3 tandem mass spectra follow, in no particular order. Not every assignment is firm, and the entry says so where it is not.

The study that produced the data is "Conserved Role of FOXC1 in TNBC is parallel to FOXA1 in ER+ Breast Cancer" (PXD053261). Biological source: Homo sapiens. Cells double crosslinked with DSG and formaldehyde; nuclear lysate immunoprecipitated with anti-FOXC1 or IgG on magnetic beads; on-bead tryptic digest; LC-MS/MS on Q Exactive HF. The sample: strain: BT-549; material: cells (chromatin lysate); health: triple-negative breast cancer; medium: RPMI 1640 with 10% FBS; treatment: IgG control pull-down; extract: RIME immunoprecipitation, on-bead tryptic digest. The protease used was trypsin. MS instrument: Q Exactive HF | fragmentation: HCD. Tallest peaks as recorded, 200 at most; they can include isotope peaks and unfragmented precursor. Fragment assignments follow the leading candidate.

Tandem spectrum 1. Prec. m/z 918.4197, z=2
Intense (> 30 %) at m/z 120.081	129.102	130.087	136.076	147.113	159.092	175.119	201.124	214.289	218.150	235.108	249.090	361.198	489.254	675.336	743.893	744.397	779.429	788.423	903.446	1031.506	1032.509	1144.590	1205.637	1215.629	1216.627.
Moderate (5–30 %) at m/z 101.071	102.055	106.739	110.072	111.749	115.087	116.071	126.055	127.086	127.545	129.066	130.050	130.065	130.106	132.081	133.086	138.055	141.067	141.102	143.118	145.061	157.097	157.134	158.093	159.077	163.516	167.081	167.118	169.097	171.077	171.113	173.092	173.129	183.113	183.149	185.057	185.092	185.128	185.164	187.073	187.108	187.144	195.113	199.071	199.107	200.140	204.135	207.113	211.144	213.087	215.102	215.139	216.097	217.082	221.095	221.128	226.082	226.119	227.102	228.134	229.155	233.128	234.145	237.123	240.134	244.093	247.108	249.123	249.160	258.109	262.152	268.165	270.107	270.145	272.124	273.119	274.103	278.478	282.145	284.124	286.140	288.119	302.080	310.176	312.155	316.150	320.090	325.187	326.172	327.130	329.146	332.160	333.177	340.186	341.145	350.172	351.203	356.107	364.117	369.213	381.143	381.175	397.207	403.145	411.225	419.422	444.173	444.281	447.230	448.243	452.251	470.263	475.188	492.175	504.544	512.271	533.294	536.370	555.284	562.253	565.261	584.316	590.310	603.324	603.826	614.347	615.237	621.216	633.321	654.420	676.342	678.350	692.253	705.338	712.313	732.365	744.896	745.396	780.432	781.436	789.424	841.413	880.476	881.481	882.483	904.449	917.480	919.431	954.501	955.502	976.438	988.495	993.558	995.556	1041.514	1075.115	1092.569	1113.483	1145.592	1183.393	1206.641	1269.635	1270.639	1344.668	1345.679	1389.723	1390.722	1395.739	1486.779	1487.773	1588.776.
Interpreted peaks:
175.12	y1
361.20	y2
489.25	y3
675.34	y4
788.42	y5
903.45	y6
1031.51	y7
1144.59	y8
1215.63	y9
1344.67	y10
249.09	b2
364.12	b3
492.18	b4
621.22	b5
692.25	b6
158.09	y1-NH3
185.09	b2-CH4SO
221.10	a2
329.15	internal QEA
444.17	internal DQEA
470.26	internal IQDL
101.07	imm Q
102.06	imm E
159.09	imm W
676.34	y4 isotope
789.42	y5 isotope
904.45	y6 isotope
1032.51	y7 isotope
1145.59	y8 isotope
1216.63	y9 isotope
1345.68	y10 isotope
Putative peptide: M(+15.99)TDQEAIQDLWQWR
Confidence in the match: 0.99
Also possible: none in contention
Share of listed intensity explained: 27%
Stretches of unproven order: M1-T2

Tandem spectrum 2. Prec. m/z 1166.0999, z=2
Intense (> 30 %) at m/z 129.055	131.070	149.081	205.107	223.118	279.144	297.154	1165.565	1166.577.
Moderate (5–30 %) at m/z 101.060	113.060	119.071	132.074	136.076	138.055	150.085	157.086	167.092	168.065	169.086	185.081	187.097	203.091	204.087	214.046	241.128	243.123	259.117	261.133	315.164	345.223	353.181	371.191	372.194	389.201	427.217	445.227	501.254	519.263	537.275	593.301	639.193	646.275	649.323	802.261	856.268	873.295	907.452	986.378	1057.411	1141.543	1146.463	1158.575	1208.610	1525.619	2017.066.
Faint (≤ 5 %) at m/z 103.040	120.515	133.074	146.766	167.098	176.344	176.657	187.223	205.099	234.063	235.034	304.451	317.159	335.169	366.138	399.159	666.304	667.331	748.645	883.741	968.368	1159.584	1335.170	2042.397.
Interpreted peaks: none made
Putative peptide: no confident match

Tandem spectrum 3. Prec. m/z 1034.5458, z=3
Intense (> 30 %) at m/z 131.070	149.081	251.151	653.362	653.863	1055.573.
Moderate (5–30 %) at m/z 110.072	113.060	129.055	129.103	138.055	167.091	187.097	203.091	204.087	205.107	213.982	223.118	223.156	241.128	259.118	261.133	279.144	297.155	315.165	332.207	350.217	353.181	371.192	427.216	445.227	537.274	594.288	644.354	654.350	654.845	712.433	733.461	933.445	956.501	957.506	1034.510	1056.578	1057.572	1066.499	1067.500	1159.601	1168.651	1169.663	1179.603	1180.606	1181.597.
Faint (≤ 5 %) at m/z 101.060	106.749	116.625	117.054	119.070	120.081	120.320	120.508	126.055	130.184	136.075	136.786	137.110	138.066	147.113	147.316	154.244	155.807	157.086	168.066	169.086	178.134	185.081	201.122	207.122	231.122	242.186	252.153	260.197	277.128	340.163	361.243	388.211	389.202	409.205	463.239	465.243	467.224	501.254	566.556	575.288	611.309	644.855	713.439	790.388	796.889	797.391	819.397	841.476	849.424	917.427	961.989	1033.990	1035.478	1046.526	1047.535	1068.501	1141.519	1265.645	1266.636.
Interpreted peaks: none made
Putative peptide: none found